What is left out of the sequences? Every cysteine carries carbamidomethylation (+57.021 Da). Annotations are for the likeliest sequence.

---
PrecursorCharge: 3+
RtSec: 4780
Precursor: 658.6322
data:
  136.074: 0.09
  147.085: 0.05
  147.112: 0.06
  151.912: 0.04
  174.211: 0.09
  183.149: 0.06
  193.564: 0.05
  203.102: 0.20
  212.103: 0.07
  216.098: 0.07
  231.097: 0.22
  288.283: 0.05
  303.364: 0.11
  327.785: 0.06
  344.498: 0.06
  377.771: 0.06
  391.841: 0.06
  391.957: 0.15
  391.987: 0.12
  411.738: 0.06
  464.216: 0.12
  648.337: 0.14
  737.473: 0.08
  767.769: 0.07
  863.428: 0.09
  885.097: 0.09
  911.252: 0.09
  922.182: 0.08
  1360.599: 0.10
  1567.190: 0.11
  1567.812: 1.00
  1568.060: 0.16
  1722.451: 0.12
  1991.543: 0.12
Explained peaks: 147.112 -> y1 +K, 464.216 -> y4 +GME, 648.337 -> y6 +AL, 863.428 -> y8 +NT, 231.097 -> b2 +TE, 203.102 -> a2
Rank 1: TEFSSLEDAMNTALGMEK
Posterior probability: 0.90
Close rivals: none close
Mods: none | Calculated monoisotopic mass: 1972.8758 Da | Error: -0.5 ppm | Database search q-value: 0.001 | Neutral mass: 1972.875 Da | Residues the ladder does not order: T1-E2, F3-M10, N11-T12, A13-L14, G15-E17

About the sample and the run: Biological source: Schistosoma mansoni. Conditions of this sample: material: esophageal fragment of adult worm; time: adult, 45 days after mouse infection. Enzyme: trypsin. Source instrument: Q Exactive HF.